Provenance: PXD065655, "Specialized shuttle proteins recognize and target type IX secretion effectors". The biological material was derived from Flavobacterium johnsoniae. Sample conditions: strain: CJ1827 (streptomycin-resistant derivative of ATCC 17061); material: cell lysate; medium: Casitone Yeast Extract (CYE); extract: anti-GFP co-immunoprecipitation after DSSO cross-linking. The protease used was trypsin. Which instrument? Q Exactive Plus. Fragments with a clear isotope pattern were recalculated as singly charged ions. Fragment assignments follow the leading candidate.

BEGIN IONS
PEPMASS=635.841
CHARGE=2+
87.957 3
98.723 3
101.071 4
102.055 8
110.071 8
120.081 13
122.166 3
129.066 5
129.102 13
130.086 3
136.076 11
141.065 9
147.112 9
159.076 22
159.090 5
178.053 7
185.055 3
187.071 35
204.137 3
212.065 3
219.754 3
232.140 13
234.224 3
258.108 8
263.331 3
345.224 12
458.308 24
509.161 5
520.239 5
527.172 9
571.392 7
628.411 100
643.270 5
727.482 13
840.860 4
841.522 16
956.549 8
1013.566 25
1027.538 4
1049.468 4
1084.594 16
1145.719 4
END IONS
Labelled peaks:
  232.140 y2
  345.224 y3
  458.308 y4
  571.392 y5
  628.411 y6
  727.482 y7
  841.522 y8
  956.549 y9
  1013.566 y10
  187.071 b2
  258.108 b3
  643.270 b7
  527.172 b6-17
  159.076 a2
  101.071 internal-AG-28
  129.066 internal-AG
  102.055 E immonium
First choice: GEAGDNVGLLLRG (confident, 99%)
Mods: none
Formula: C53H91N17O19
Protein: Elongation factor Tu (tuf, A5FIJ9)
Position in protein: 270-282
Precursor neutral mass: 1269.667 Da
Specificity: one end was not made by the enzyme